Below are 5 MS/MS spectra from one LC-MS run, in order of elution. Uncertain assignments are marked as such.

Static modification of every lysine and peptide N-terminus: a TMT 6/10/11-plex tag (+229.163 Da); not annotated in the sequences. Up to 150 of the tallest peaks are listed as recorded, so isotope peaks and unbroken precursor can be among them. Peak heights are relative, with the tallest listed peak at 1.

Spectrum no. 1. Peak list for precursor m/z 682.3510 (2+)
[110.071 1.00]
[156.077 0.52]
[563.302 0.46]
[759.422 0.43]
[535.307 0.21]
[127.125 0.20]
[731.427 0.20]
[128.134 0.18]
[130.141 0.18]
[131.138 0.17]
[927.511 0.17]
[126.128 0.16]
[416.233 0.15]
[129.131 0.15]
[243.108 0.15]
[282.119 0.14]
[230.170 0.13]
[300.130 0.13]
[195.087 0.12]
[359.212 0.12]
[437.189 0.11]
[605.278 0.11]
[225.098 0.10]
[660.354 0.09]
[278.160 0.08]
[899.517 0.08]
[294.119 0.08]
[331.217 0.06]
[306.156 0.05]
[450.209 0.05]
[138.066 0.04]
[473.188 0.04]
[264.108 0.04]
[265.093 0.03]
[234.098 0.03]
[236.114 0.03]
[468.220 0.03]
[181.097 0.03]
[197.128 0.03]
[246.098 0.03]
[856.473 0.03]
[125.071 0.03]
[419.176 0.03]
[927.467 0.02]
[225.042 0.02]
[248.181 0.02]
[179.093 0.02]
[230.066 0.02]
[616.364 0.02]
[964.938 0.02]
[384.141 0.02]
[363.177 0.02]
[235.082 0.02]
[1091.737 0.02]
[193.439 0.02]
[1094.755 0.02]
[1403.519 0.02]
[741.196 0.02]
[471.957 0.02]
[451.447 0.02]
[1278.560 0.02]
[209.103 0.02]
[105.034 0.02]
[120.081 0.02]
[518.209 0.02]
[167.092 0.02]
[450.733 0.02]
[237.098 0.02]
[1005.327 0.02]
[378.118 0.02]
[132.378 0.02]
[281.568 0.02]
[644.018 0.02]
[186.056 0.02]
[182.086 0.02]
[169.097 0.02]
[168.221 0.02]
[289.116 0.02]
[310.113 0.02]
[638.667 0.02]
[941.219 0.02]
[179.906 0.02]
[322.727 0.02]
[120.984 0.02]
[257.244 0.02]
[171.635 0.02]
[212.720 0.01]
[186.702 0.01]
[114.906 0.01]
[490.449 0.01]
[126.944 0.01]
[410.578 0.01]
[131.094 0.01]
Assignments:
* 156.077 = y(1)+ +H
* 243.108 = y(2)+ +S
* 300.130 = y(3)+ +G
* 437.189 = y(4)+ +H
* 605.278 = y(6)+ +PA
* 359.212 = b(1)+ +E
* 416.233 = b(2)+ +G
* 563.302 = b(3)+ +F
* 660.354 = b(4)+ +P
* 759.422 = b(5)+ +V
* 856.473 = b(6)+ +P
* 927.511 = b(7)+ +A
* 138.066 = y(1)-H2O+
* 225.098 = y(2)-H2O+
* 282.119 = y(3)-H2O+
* 419.176 = y(4)-H2O+
* 331.217 = a(1)+
* 535.307 = a(3)+
* 731.427 = a(5)+
* 899.517 = a(7)+
* 167.092 = int. HG-CO
* 169.097 = int. PA
* 195.087 = int. HG
* 197.128 = int. PV
* 209.103 = int. AH
* 306.156 = int. PAH
* 363.177 = int. PAHG
* 450.209 = int. PAHGS
* 110.071 = H immonium
* 120.081 = F immonium
* 230.170 = cleaved tag
* 126.128 = tag reporter
* 127.125 = tag reporter
* 128.134 = tag reporter
* 129.131 = tag reporter
* 130.141 = tag reporter
* 131.138 = tag reporter
Candidate: EGFPVPAHGSH
Assignment confidence: 99%

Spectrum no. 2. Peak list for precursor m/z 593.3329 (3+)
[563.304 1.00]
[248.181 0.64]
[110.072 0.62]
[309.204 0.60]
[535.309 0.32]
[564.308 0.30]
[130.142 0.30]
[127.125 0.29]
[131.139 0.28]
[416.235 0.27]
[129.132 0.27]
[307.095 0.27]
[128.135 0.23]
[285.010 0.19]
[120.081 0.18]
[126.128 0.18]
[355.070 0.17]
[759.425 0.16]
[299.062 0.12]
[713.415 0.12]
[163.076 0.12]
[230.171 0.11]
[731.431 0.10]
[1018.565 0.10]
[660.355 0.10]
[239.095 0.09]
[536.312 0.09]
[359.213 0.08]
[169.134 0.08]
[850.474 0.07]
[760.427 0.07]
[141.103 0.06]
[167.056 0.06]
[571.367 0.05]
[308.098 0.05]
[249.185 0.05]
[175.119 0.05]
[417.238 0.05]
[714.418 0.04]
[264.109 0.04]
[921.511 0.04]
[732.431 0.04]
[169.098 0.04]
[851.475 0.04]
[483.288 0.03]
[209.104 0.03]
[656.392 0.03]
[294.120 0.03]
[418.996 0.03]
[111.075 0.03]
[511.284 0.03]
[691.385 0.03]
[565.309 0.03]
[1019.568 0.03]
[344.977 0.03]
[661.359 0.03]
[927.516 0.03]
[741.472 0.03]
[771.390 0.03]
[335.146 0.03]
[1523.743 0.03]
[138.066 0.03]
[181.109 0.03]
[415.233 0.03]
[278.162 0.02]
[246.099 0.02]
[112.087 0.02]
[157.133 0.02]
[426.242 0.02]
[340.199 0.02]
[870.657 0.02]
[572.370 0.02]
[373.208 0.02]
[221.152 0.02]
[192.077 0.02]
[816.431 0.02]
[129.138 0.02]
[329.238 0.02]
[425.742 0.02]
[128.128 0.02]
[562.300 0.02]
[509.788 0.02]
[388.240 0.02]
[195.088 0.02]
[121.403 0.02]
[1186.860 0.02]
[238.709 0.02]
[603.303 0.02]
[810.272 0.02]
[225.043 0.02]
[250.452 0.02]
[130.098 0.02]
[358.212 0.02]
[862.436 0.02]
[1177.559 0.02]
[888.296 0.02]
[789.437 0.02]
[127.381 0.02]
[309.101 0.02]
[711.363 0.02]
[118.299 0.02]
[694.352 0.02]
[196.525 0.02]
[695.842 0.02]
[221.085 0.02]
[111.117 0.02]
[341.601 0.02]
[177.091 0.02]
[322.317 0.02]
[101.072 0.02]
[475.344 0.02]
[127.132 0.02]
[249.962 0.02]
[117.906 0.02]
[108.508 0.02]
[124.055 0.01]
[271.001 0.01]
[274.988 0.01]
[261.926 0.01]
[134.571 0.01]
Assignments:
* 175.119 = y(1)+ +R
* 359.213 = b(1)+ +E
* 416.235 = b(2)+ +G
* 563.304 = b(3)+ +F
* 660.355 = b(4)+ +P
* 759.425 = b(5)+ +V
* 927.516 = b(7)+ +PA
* 388.240 = a(2)+
* 535.309 = a(3)+
* 731.431 = a(5)+
* 110.072 = H immonium
* 112.087 = R-NH3 immonium
* 120.081 = F immonium
* 230.171 = cleaved tag
* 126.128 = tag reporter
* 127.125 = tag reporter
* 127.132 = tag reporter
* 128.128 = tag reporter
* 128.135 = tag reporter
* 129.132 = tag reporter
* 129.138 = tag reporter
* 130.142 = tag reporter
* 131.139 = tag reporter
* 111.075 = H immonium 13C
* 417.238 = b(2)+ 13C
* 536.312 = a(3)+ 13C
* 564.308 = b(3)+ 13C
* 565.309 = b(3)+ 13C2
* 661.359 = b(4)+ 13C
* 732.431 = a(5)+ 13C
* 760.427 = b(5)+ 13C
Candidate: EGFPVPAHGSHALAR with an M+3 precursor
Assignment confidence: 85%

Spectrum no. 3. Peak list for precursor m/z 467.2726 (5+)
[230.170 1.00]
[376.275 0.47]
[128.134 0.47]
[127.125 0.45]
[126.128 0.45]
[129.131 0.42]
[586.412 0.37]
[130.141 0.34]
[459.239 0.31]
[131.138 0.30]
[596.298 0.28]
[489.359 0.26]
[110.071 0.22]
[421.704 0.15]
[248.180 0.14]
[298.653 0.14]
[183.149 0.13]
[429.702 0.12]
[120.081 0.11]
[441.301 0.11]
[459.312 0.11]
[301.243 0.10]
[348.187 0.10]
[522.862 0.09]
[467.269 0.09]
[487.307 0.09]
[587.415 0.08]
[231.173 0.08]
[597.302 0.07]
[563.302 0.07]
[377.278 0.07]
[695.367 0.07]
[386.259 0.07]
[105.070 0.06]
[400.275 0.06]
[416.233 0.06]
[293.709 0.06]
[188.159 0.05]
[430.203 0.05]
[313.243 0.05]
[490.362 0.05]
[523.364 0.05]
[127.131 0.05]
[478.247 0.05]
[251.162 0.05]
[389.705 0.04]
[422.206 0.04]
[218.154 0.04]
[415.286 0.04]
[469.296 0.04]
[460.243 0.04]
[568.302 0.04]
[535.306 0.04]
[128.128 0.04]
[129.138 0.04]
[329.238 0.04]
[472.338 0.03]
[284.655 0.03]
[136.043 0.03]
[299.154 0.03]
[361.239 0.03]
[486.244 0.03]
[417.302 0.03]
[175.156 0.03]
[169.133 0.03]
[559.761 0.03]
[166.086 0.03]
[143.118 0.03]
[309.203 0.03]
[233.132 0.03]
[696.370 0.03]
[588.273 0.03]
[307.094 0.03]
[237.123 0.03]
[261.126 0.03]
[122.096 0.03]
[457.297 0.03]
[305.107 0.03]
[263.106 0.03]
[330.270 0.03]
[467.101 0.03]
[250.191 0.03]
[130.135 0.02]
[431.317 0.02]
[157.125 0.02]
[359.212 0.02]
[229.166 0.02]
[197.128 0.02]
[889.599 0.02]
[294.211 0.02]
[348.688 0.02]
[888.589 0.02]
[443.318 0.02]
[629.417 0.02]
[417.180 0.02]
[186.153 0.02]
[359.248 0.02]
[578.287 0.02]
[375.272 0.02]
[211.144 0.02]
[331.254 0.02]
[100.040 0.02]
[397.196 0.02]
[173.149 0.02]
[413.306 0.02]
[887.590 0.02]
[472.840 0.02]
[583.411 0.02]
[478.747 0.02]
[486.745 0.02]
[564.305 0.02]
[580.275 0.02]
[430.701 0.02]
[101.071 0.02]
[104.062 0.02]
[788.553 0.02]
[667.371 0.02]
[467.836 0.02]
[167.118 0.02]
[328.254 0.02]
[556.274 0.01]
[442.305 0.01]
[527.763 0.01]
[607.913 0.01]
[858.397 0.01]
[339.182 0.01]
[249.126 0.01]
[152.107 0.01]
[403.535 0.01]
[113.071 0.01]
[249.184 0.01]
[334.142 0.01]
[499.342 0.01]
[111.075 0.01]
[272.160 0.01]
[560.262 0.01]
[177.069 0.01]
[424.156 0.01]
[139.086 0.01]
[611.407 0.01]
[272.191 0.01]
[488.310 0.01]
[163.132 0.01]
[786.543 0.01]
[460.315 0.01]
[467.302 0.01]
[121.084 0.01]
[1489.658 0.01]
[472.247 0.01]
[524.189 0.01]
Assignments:
* 376.275 = y(1)+ +K
* 489.359 = y(2)+ +L
* 586.412 = y(3)+ +P
* 293.709 = y(3)++
* 472.338 = y(4)++ +K
* 522.862 = y(5)++ +T
* 607.913 = y(7)++ +GL
* 459.239 = b(3)+ +GGD
* 596.298 = b(4)+ +H
* 298.653 = b(4)++
* 695.367 = b(5)+ +V
* 348.187 = b(5)++
* 858.397 = b(6)+ +M(+31.99)
* 429.702 = b(6)++
* 486.244 = b(7)++ +L
* 559.761 = b(8)++ +M(+15.99)
* 588.273 = b(9)++ +G
* 359.248 = y(1)-NH3+
* 578.287 = b(4)-H2O+
* 339.182 = b(5)-H2O++
* 568.302 = a(4)+
* 667.371 = a(5)+
* 467.269 = precursor^5
* 183.149 = int. PL-CO
* 211.144 = int. PL
* 233.132 = int. LM(+15.99)-CO
* 261.126 = int. LM(+15.99)
* 263.106 = int. VM(+31.99)
* 272.160 = int. GLT
* 424.156 = int. M(+31.99)LM(+15.99)
* 431.317 = int. TK-CO
* 441.301 = int. TK-H2O
* 459.312 = int. TK
* 629.417 = int. GLTK
* 110.071 = H immonium
* 230.170 = cleaved tag
* 126.128 = tag reporter
* 127.125 = tag reporter
* 127.131 = tag reporter
* 128.128 = tag reporter
* 128.134 = tag reporter
* 129.131 = tag reporter
* 129.138 = tag reporter
* 130.135 = tag reporter
* 130.141 = tag reporter
* 131.138 = tag reporter
* 111.075 = H immonium 13C
* 231.173 = cleaved tag 13C
* 294.211 = y(3)++ 13C
* 299.154 = b(4)++ 13C
* 348.688 = b(5)++ 13C
* 377.278 = y(1)+ 13C
* 430.203 = b(6)++ 13C
* 442.305 = int. TK-H2O 13C
* 460.243 = b(3)+ 13C
* 460.315 = int. TK 13C
* 472.840 = y(4)++ 13C
* 486.745 = b(7)++ 13C
* 490.362 = y(2)+ 13C
* 523.364 = y(5)++ 13C
* 560.262 = b(8)++ 13C
* 587.415 = y(3)+ 13C
* 597.302 = b(4)+ 13C
* 696.370 = b(5)+ 13C
Candidate: GGDHVM(+31.99)LM(+15.99)GLTKPLK
Assignment confidence: 90%

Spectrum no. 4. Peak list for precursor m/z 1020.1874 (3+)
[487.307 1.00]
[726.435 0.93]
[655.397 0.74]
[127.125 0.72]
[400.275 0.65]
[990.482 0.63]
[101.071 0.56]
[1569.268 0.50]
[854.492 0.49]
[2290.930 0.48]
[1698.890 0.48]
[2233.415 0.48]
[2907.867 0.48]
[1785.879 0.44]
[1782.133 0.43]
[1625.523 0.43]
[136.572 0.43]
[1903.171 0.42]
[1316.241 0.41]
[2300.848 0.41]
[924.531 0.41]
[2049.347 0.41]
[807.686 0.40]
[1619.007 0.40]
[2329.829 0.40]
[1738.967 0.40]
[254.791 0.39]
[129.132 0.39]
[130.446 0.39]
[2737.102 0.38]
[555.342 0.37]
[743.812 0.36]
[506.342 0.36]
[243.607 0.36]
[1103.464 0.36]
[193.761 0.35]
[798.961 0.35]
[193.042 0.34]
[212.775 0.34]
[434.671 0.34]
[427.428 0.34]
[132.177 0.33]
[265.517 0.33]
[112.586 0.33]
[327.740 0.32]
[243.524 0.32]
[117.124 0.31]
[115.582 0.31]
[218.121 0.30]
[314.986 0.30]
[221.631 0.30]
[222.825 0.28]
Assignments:
* 990.482 = y(10)+
* 400.275 = b(2)+ +VA
* 487.307 = b(3)+ +S
* 655.397 = b(5)+ +PA
* 726.435 = b(6)+ +A
* 854.492 = b(7)+ +Q
* 101.071 = Q immonium
* 127.125 = tag reporter
* 129.132 = tag reporter
Candidate: VASPAAQSGAIFM(+15.99)VIENHGASDDRLVSA
Assignment confidence: 60%

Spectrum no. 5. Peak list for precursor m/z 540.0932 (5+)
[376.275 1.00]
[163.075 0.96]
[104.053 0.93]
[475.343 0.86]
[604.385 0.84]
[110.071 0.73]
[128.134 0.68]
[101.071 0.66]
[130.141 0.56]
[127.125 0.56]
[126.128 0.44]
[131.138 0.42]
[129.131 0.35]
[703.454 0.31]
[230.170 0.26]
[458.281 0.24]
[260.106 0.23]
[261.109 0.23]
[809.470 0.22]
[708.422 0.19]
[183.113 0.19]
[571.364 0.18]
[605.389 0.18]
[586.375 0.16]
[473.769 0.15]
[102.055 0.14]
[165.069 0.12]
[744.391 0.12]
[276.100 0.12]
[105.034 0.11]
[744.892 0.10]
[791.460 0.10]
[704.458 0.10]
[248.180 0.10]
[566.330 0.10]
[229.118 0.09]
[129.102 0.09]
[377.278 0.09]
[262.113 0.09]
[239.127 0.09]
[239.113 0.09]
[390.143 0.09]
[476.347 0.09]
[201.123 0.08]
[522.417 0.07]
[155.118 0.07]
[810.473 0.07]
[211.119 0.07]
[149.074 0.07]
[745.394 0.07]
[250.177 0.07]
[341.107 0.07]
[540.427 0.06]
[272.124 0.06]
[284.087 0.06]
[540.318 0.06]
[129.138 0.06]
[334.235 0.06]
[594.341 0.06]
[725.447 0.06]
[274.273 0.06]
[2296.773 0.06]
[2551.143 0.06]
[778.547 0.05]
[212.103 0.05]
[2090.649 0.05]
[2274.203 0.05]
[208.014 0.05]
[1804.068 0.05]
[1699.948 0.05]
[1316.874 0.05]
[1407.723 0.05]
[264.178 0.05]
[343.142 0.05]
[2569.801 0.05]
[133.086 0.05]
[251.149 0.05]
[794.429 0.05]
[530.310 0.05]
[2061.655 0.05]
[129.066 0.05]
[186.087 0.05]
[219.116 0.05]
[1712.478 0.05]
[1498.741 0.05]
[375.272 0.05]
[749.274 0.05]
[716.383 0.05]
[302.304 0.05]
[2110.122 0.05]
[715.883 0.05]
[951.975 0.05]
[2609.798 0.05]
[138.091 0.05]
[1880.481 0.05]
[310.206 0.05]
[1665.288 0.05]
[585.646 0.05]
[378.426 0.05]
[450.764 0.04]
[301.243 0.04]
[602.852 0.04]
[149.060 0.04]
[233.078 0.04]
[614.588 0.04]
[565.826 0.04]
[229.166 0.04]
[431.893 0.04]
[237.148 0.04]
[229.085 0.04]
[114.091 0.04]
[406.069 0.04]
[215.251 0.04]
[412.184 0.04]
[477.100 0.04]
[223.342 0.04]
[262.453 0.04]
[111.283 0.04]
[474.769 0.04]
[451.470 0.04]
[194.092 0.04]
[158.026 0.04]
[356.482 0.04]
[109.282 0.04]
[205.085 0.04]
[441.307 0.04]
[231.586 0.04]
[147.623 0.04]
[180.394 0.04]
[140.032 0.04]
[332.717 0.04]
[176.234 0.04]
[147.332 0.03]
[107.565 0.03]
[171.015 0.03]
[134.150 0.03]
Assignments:
* 376.275 = y(1)+ +K
* 475.343 = y(2)+ +V
* 604.385 = y(3)+ +E
* 703.454 = y(4)+ +V
* 458.281 = b(2)+ +VE
* 571.364 = b(3)+ +L
* 708.422 = b(4)+ +H
* 809.470 = b(5)+ +T
* 473.769 = b(6)++ +H
* 530.310 = b(7)++ +L
* 565.826 = b(8)++ +A
* 594.341 = b(9)++ +G
* 715.883 = b(11)++ +QD
* 744.391 = b(12)++ +G
* 586.375 = y(3)-H2O+
* 791.460 = b(5)-H2O+
* 301.243 = a(1)+
* 129.066 = int. AG
* 186.087 = int. GQ
* 201.123 = int. VE-CO
* 211.119 = int. HT-CO
* 229.118 = int. VE
* 239.113 = int. HT
* 251.149 = int. LH
* 260.106 = int. QM
* 272.124 = int. DGV
* 276.100 = int. M(+15.99)Q
* 101.071 = Q immonium
* 102.055 = E immonium
* 104.053 = M immonium
* 110.071 = H immonium
* 230.170 = cleaved tag
* 126.128 = tag reporter
* 127.125 = tag reporter
* 128.134 = tag reporter
* 129.131 = tag reporter
* 129.138 = tag reporter
* 130.141 = tag reporter
* 131.138 = tag reporter
* 377.278 = y(1)+ 13C
* 476.347 = y(2)+ 13C
* 566.330 = b(8)++ 13C
* 605.389 = y(3)+ 13C
* 704.458 = y(4)+ 13C
* 716.383 = b(11)++ 13C
* 744.892 = b(12)++ 13C
* 745.394 = b(12)++ 13C2
* 810.473 = b(5)+ 13C
Candidate: VELHTHLAGQDGVM(+15.99)QMVEVK with an M+1 precursor
Assignment confidence: 55%
Other contenders: VELHTHLAGQDGVMQM(+15.99)VEVK with an M+1 precursor (45%)
The site of the modification is ambiguous.

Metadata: Taxonomy: Cereibacter sphaeroides. Experimental condition: material: purified recombinant protein (PcuC). Digestion protease: trypsin. Instrument of acquisition: Q Exactive.